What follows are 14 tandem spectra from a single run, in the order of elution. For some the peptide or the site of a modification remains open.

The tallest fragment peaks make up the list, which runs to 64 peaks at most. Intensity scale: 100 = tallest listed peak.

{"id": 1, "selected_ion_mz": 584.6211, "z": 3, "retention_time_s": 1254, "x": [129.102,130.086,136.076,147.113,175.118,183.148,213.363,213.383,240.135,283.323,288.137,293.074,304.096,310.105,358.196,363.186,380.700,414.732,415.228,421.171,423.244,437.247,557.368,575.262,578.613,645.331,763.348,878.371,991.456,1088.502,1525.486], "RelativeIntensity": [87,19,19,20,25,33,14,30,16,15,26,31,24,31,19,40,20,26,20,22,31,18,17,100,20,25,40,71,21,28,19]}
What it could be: {"KENKYPIDSTPDSEK with an M+1 precursor": 0.99}
Bond coverage: 7 of 14
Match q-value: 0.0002
Peak labels:
y1-H2O: 129.102
y1-NH3: 130.086
immonium Y: 136.076
y1: 147.113
b2-H2O: 240.135
y5(2+): 288.137
y3: 363.186
b6(2+): 380.700
b7(2+): 437.247
y5: 575.262
precursor-NH3(3+): 578.613
b5-H2O: 645.331
y7: 763.348
y8: 878.371
y9: 991.456
y10: 1088.502

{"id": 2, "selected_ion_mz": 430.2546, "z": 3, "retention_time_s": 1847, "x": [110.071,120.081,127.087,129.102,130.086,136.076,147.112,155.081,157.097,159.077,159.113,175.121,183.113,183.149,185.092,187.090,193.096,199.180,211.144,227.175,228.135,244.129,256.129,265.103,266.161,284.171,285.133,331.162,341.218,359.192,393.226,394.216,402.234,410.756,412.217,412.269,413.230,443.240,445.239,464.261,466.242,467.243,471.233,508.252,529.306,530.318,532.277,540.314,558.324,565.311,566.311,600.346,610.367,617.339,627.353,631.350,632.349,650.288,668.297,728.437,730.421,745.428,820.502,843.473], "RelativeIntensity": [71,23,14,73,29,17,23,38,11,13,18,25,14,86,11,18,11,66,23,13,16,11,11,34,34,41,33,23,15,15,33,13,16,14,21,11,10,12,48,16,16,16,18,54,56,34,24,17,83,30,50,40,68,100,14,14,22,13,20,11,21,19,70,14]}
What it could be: {"KASSALISVFHK with an M+1 precursor": 0.99}
Bond coverage: 5 of 11
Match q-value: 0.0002
Peak labels:
immonium H: 110.071
immonium F: 120.081
y1-H2O: 129.102
y1-NH3: 130.086
y1: 147.112
b2-NH3: 183.113
y2-H2O: 266.161
y2: 284.171
int SSAL: 359.192
y3-H2O: 413.230
b5: 445.239
int SVFH: 471.233
b6-H2O: 540.314
b6: 558.324
y5: 617.339
y6: 730.421

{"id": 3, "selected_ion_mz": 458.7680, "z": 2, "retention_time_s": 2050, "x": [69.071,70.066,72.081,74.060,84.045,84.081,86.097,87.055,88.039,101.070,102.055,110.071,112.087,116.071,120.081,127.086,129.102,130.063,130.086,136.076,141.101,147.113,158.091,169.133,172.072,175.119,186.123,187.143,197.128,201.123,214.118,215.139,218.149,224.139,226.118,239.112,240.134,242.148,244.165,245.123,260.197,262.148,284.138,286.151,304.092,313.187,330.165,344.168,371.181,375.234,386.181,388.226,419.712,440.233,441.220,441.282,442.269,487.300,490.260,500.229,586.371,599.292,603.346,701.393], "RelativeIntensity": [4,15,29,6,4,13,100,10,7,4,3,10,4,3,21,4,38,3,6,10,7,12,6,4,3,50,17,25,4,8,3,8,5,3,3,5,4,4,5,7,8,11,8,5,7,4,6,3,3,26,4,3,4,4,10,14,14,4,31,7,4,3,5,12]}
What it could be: {"TLDVVVNR with an M+1 precursor": 0.95}
Bond coverage: 5 of 7
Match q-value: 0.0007
Peak labels:
immonium V: 72.081
a1: 74.060
immonium L/I: 86.097
immonium N: 87.055
immonium D: 88.039
immonium R-NH3: 112.087
y1-NH3: 158.091
y1: 175.119
a2: 187.143
b2-H2O: 197.128
b2: 215.139
int VVN: 313.187
b3: 330.165
y3: 388.226
y4: 487.300
y5: 586.371
y6: 701.393

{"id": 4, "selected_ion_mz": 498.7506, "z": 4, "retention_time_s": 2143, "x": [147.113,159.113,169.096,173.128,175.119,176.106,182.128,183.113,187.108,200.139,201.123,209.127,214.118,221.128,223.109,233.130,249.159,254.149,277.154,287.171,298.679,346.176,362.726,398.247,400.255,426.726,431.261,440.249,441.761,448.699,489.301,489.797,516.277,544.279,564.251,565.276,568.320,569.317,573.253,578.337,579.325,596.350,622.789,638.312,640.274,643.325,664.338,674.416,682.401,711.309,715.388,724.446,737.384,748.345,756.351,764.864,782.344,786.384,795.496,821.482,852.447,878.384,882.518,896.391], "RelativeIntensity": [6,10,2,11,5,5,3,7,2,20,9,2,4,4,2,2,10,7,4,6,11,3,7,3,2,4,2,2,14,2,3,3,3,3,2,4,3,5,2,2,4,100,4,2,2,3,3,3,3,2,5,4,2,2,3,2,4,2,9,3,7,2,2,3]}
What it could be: {"IYSVNEGNYVHFHQGVK with an M+1 precursor": 0.90}
Bond coverage: 8 of 16
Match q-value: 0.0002
Peak labels:
y1: 147.113
a2: 249.159
b2: 277.154
b3-H2O: 346.176
y7(2+): 426.726
y4: 431.261
y5: 568.320
y11(2+): 643.325
y6: 715.388
y13-NH3(2+): 756.351
y13(2+): 764.864
y7: 852.447

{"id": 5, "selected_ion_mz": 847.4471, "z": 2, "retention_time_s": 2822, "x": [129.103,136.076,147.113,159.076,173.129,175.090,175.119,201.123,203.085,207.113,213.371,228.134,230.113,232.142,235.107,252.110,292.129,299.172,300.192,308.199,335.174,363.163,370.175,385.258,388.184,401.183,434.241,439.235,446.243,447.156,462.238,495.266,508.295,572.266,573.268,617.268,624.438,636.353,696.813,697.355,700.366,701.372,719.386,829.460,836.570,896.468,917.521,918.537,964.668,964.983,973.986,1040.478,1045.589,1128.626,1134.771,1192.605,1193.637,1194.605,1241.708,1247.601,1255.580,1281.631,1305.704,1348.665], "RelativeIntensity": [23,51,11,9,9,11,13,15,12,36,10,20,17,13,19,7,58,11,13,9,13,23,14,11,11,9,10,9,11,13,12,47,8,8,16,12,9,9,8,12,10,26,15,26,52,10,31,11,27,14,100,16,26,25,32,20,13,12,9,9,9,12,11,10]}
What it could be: {"SATQIM(+15.99)QAPIQYLGR with an M+1 precursor": 0.99}
Bond coverage: 10 of 14
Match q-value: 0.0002
Peak labels:
immonium Y: 136.076
b2: 159.076
y1: 175.119
y2: 232.142
b4-H2O: 370.175
b4: 388.184
int QYLG: 462.238
y4: 508.295
y5: 636.353
y7-NH3: 829.460
y8: 917.521
y9: 1045.589
y10-CH4SO: 1128.626
y10: 1192.605
y11-CH4SO: 1241.708
y11: 1305.704
b12: 1348.665

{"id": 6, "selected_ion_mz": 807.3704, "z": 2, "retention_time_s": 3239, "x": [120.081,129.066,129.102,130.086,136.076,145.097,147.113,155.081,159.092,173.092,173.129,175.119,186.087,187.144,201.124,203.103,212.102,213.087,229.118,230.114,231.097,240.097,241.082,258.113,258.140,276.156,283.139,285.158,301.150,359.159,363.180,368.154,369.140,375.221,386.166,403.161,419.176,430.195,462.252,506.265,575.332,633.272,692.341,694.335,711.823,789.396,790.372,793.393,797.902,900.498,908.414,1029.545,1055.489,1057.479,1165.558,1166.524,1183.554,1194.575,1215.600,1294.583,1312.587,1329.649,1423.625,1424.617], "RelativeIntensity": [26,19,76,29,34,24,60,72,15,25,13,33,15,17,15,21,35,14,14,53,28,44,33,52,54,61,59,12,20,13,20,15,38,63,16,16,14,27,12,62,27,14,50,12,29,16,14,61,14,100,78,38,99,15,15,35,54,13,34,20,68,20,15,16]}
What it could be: {"ATQEQFDTWMVEK with an M+1 precursor": 0.99}
Bond coverage: 11 of 12
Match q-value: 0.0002
Peak labels:
immonium F: 120.081
y1-H2O: 129.102
y1-NH3: 130.086
a2: 145.097
y1: 147.113
b2-H2O: 155.081
immonium W: 159.092
b2: 173.092
int VE-CO: 201.124
int TQ-H2O: 212.102
int VE: 229.118
int TQ: 230.114
y2-H2O: 258.140
y2: 276.156
b3-H2O: 283.139
b3: 301.150
int TQE: 359.159
int QEQ-H2O: 368.154
y3: 375.221
int QEQ: 386.166
int DTW: 403.161
int TWM: 419.176
b4: 430.195
y4: 506.265
y5: 692.341
y11-H2O(2+): 711.823
y6: 793.393
y7: 908.414
y8: 1055.489
y9-NH3: 1166.524
y9: 1183.554
y10-H2O: 1294.583
y10: 1312.587
y11-NH3: 1423.625
y11-NH3 13C: 1424.617

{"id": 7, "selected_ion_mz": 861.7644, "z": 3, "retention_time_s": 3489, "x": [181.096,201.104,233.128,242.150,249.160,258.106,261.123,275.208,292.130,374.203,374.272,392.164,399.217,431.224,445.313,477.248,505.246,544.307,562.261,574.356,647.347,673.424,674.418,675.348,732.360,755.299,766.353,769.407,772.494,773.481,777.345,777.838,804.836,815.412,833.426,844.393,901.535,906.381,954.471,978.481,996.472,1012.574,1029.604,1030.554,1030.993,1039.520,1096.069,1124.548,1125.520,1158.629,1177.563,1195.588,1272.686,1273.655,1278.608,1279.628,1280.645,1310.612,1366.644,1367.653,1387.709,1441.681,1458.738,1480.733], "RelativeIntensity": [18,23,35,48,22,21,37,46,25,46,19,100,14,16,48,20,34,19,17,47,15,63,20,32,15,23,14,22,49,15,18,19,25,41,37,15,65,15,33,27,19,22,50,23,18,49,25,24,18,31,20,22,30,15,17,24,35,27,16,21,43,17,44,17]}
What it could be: {"MPYLGLGTYQADNEQEVVEAVKK with an M+1 precursor": 0.85, "PMYLGLGTYQADNEQEVVEAVKK with an M+1 precursor": 0.15}
Bond coverage: 18 of 22
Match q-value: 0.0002
Peak labels (top candidate):
a2: 201.104
int PY-CO: 233.128
int EQ: 258.106
int PY: 261.123
y2: 275.208
int YQ: 292.130
y3: 374.272
b3: 392.164
y4: 445.313
b4: 505.246
b5: 562.261
y5: 574.356
y6: 673.424
b6: 675.348
y7: 772.494
b8-H2O: 815.412
b8: 833.426
y8: 901.535
y17(2+): 954.471
b9-H2O: 978.481
b9: 996.472
y9-NH3: 1012.574
y9: 1029.604
y19-NH3(2+): 1030.993
y19(2+): 1039.520
y20(2+): 1096.069
b10: 1124.548
y10: 1158.629
b11-H2O: 1177.563
b11: 1195.588
y11: 1272.686
b12: 1310.612
y12: 1387.709
y13: 1458.738

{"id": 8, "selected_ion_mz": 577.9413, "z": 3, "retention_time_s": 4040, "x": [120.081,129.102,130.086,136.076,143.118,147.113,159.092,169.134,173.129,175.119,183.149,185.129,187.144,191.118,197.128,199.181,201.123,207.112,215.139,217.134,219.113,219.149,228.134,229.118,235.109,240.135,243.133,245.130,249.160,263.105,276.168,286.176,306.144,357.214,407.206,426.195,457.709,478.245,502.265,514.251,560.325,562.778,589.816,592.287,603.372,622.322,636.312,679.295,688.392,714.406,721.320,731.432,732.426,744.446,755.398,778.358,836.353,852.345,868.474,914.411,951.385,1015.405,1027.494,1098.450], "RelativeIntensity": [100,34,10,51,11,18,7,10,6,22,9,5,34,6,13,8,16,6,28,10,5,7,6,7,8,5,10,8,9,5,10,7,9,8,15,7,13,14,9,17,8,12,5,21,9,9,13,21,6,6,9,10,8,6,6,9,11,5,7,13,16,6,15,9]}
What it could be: {"TLAAYLFDDENAMTR with an M+1 precursor": 0.99}
Bond coverage: 12 of 14
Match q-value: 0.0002
Peak labels:
immonium F: 120.081
immonium Y: 136.076
y1: 175.119
int LA: 185.129
a2: 187.144
b2-H2O: 197.128
int AY-CO: 207.112
b2: 215.139
int AY: 235.109
y2: 276.168
b3: 286.176
int AAY: 306.144
b4: 357.214
y3: 407.206
y4: 478.245
b5-H2O: 502.265
y5: 592.287
y11-NH3(2+): 679.295
y6: 721.320
y7: 836.353
y8: 951.385
y9: 1098.450

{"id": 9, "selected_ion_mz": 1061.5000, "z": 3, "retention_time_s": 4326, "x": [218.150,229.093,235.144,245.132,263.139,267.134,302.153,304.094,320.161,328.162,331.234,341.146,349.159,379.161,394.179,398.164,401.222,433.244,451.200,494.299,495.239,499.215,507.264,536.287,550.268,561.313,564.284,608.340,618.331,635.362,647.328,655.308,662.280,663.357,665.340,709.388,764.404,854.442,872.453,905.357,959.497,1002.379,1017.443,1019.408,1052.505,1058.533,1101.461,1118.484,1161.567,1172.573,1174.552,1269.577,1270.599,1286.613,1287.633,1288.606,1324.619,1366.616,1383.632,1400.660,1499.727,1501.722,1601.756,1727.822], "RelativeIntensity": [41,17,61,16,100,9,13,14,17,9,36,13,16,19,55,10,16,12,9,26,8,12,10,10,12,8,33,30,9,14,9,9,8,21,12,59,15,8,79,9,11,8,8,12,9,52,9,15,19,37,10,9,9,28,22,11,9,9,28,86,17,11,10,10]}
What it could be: {"YVMLGVTGPNEYENNVNNNWYTNYLAK with an M+2 precursor": 0.98}
Bond coverage: 20 of 26
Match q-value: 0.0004
Peak labels:
y2: 218.150
int NN: 229.093
a2: 235.144
b2-H2O: 245.132
b2: 263.139
int MLG: 302.153
int NNV: 328.162
y3: 331.234
int PNE: 341.146
int YTN: 379.161
b3: 394.179
int GPNE: 398.164
int VMLG: 401.222
int WYT: 451.200
y4: 494.299
b4: 507.264
a5: 536.287
b5: 564.284
y5: 608.340
a6: 635.362
b6: 663.357
y6: 709.388
b7: 764.404
y7-H2O: 854.442
y7: 872.453
y8: 1058.533
b11: 1161.567
y9: 1172.573
y10: 1286.613
b12: 1324.619
y11-NH3: 1383.632
y11: 1400.660
y12: 1499.727
y14: 1727.822

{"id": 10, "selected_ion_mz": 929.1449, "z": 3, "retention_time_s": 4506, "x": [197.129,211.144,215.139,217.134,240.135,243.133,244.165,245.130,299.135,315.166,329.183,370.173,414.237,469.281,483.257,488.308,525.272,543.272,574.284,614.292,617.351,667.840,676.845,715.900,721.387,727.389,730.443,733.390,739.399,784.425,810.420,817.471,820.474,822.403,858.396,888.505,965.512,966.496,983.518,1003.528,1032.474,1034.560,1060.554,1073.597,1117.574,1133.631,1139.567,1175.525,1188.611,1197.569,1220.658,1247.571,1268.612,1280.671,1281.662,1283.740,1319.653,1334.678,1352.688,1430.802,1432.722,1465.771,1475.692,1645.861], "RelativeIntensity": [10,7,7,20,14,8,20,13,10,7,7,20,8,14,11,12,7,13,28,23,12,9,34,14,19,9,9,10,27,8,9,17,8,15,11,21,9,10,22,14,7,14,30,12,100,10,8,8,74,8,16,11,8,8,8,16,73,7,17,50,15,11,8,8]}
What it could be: {"EKGVEPVPFPSNAIMAGGDASLEDLIK with an M+1 precursor": 0.99}
Bond coverage: 15 of 26
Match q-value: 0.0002
Peak labels:
int PV: 197.129
int LE-CO: 215.139
int PF-CO: 217.134
b2-H2O: 240.135
int LE: 243.133
int PF: 245.130
int PSN: 299.135
b3: 315.166
int PSNA: 370.173
b4: 414.237
b9-H2O(2+): 483.257
y4: 488.308
b5-H2O: 525.272
int PFPSNA: 614.292
y5: 617.351
b13-H2O(2+): 667.840
b13(2+): 676.845
b7-H2O: 721.387
y6: 730.443
b14(2+): 733.390
b7: 739.399
y7: 817.471
y8: 888.505
b9-H2O: 965.512
b9-NH3: 966.496
b9: 983.518
y9: 1003.528
y10: 1060.554
y11: 1117.574
y12: 1188.611
b24-H2O(2+): 1197.569
y13: 1319.653
b13-H2O: 1334.678
b13: 1352.688
b14: 1465.771

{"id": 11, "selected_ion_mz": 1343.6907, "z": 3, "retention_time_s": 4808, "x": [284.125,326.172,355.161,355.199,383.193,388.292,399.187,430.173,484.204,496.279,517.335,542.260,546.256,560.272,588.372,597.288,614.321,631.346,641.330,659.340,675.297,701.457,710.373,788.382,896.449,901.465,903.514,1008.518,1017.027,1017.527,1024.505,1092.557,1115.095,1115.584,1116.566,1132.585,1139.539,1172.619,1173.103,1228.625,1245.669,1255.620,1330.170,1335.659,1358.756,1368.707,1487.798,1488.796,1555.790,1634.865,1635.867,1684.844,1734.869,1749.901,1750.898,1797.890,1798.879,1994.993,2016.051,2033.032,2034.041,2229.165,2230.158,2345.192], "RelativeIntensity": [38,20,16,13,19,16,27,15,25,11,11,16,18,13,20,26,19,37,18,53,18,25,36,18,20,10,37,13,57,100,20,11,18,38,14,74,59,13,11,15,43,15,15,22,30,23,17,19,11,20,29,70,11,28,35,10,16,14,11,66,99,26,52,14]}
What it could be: {"YLGPEVPQEELLWQ(+0.98)DPVPSVDFELINDSDIAELKK with an M+2 precursor": 0.75, "YLGPEVPQEELLWQDPVPSVDFELINDSDIAELKK with an M+3 precursor": 0.15}
Peak labels (top candidate):
int GPE: 284.125
int PEV: 326.172
int PQE: 355.161
int GPEV: 383.193
y3: 388.292
int PSVD: 399.187
int PQEE: 484.204
y4: 517.335
b5-H2O: 542.260
int PSVDF: 546.256
b5: 560.272
y5: 588.372
int PQEEL: 597.288
a6: 631.346
b6-H2O: 641.330
b6: 659.340
int PSVDFE: 675.297
y6: 701.457
int PQEELL: 710.373
y8: 903.514
y18-NH3(2+): 1008.518
y18(2+): 1017.027
y18(2+) 13C: 1017.527
y20(2+): 1115.095
y10: 1132.585
y11: 1245.669
b11: 1255.620
y23(2+): 1330.170
y12: 1358.756
b12: 1368.707
y13: 1487.798
y13 13C: 1488.796
y14: 1634.865
y14 13C: 1635.867
y29(2+): 1684.844
y15: 1749.901
y15 13C: 1750.898
b17: 1994.993
y18: 2033.032
y18 13C: 2034.041
y20: 2229.165
y20 13C: 2230.158

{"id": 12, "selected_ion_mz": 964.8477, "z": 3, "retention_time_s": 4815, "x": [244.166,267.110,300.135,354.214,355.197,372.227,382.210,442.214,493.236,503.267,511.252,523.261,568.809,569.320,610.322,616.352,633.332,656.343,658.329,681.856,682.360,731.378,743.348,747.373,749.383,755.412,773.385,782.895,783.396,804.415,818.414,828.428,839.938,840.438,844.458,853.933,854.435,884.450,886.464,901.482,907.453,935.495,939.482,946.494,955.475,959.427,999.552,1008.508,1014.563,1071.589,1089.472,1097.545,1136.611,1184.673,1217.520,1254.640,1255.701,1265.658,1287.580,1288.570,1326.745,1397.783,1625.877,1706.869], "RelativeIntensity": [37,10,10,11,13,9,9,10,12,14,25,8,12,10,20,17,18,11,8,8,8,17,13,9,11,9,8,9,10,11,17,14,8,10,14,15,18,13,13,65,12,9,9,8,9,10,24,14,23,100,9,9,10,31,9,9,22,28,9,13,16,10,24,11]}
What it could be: {"GVELHNVSGPHPAGLVGTQINKVDPINK with an M+2 precursor": 0.40, "GVELHN(+0.98)VSGPHPAGLVGTQINKVDPINK with an M+1 precursor": 0.10}
Peak labels (top candidate):
b7-H2O: 731.378
b7: 749.383
b8-H2O: 818.414
y19(2+): 999.552
y21(2+): 1071.589
y12: 1326.745

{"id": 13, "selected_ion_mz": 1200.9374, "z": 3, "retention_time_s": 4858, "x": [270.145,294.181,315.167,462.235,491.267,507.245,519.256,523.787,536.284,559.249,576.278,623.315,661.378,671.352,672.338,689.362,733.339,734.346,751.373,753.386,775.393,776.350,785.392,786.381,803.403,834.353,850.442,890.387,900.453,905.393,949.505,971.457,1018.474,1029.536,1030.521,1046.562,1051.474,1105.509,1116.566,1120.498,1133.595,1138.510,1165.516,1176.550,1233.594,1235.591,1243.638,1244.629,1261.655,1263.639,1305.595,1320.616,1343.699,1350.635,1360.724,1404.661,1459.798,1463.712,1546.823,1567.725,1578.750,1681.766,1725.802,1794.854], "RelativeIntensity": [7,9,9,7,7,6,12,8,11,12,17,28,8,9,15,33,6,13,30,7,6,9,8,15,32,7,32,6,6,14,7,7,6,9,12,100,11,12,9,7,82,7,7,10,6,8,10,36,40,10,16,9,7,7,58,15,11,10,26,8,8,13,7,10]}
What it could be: {"NISGFGINPFSTDLDFQSLSVVQSPVVQSNQFK with an M+1 precursor": 0.90, "NISGFGINPFSTDLDFQ(+0.98)SLSVVQSPVVQSNQFK": 0.10}
Bond coverage: 22 of 32
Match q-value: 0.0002
Peak labels (top candidate):
y2: 294.181
b3: 315.167
b5: 519.256
y9(2+): 523.787
y4: 536.284
b6-NH3: 559.249
b6: 576.278
y5: 623.315
b7-H2O: 671.352
b7-NH3: 672.338
b7: 689.362
y6-NH3: 734.346
y6: 751.373
b8-H2O: 785.392
b8-NH3: 786.381
b8: 803.403
y7: 850.442
b9: 900.453
y8: 949.505
y9-NH3: 1029.536
y9: 1046.562
y10: 1133.595
y11-H2O: 1243.638
y11-NH3: 1244.629
y11: 1261.655
y12-NH3: 1343.699
b13: 1350.635
y12: 1360.724
y13: 1459.798
b14: 1463.712
y14: 1546.823
b15: 1578.750
b16: 1725.802

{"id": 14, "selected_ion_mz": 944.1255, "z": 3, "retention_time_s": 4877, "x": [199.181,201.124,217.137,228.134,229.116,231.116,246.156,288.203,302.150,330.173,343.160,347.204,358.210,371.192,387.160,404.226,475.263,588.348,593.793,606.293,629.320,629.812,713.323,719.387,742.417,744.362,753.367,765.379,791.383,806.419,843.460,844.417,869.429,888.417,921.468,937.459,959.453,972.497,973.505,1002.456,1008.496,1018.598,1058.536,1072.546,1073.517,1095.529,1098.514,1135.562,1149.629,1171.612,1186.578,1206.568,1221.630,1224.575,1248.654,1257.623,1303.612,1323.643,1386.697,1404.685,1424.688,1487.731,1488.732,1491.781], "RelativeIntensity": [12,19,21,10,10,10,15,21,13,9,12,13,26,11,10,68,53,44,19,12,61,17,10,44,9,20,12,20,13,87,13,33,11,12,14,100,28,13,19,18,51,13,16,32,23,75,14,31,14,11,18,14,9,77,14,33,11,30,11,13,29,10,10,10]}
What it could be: {"TIEQYADIYGFTLFNMGYTELPNK with an M+2 precursor": 0.30}
Peak labels:
y3: 358.210
y8: 921.468
precursor-H2O(3+): 937.459

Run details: Species sampled: Maribacter sp. MAR_2009_72. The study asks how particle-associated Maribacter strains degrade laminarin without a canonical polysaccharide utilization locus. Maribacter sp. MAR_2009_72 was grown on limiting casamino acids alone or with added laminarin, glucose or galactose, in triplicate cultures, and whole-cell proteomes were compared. The sample: strain: MAR_2009_72 (DSM 29384); material: cells; medium: HaHa_100V with 0.3 g/L casamino acids; treatment: galactose; dose: 2 g/L; time: harvest at OD600 0.25. The proteins underwent trypsin digestion. Fragment spectra were generated by HCD and measured on Q Exactive HF.